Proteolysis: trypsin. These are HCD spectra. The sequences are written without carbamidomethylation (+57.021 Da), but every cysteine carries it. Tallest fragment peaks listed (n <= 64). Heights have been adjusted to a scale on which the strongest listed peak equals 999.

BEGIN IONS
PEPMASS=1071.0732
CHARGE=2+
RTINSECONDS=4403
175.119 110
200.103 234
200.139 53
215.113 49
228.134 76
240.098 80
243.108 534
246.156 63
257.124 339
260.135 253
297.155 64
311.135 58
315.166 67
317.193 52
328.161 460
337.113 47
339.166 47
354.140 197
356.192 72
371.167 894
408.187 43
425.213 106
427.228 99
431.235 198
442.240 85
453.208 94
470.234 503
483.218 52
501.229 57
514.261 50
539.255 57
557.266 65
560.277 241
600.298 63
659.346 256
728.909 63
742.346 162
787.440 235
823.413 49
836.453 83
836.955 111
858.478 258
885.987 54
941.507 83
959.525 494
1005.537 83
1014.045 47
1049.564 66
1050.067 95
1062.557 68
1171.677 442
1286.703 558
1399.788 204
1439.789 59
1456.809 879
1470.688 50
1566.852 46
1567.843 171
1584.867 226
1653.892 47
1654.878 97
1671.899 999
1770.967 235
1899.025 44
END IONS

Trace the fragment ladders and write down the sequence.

Precursor at m/z 1071.0732 and 2+, hence neutral mass 2140.132 Da.

y series from the C-terminal end, starting value H2O + H+ (19.018):
y1 175.119: +156.101 = R
y2 246.156: +71.037 = A
y3 317.193: +71.037 = A
y4 431.235: +114.042 = N
y5 560.277: +129.042 = E
y6 659.346: +99.069 = V
y7 787.440: +128.094 = K
y8 858.478: +71.038 = A
y9 959.525: +101.047 = T
y11 1171.677: +212.152 = a gap that could be L/I + V
y12 1286.703: +115.026 = D
y13 1399.788: +113.085 = L/I
y14 1456.809: +57.021 = G
y15 1584.867: +128.058 = Q
y16 1671.899: +87.032 = S
y17 1770.967: +99.068 = V
y18 1899.025: +128.058 = Q
The whole peptide (MH+) lies 242.11 above the last y ion, matching a gap that could be E + L/I, or N + Q

b-ion ladder, read starting at the N-terminus, from a single proton (1.007):
b2 243.108: +242.101 = a gap that could be N + Q
b3 371.167: +128.059 = Q
b4 470.234: +99.067 = V
b5 557.266: +87.032 = S
b7 742.346: +185.080 = a gap that could be A + N, or G + Q

So far the sequence reads (242.101 Da)QVSQGLD(212.152 Da)TAKVENAAR, with masses in place of the unread parts. Leu and Ile weigh the same, so both are written L.

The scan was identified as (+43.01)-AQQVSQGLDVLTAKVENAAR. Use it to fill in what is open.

242.101: (+43.01)-AQ, 242.102 by calculation
212.152: VL, 212.152 by calculation
Total: 2140.124 Da calculated, 2140.132 Da from the precursor.

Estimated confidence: confident, 99%
Assigned peaks:
175.119	y1
246.156	y2
317.193	y3
431.235	y4
560.277	y5
659.346	y6
787.440	y7
858.478	y8
959.525	y9
1171.677	y11
1286.703	y12
1399.788	y13
1456.809	y14
728.909	y14(2+)
1584.867	y15
1671.899	y16
836.453	y16(2+)
1770.967	y17
885.987	y17(2+)
1899.025	y18
1014.045	y19(2+)
243.108	b2
371.167	b3
470.234	b4
557.266	b5
742.346	b7
941.507	y9-H2O
1439.789	y14-NH3
1566.852	y15-H2O
1567.843	y15-NH3
1653.892	y16-H2O
1654.878	y16-NH3
1005.537	y19-NH3(2+)
354.140	b3-NH3
453.208	b4-NH3
539.255	b5-H2O
215.113	a2
442.240	a4
1062.557	prec-NH3(2+)
200.139	internal AK
228.134	internal QV
257.124	internal QQ
297.155	internal QVS-H2O
315.166	internal QVS
356.192	internal QQV
836.955	y16(2+) iso1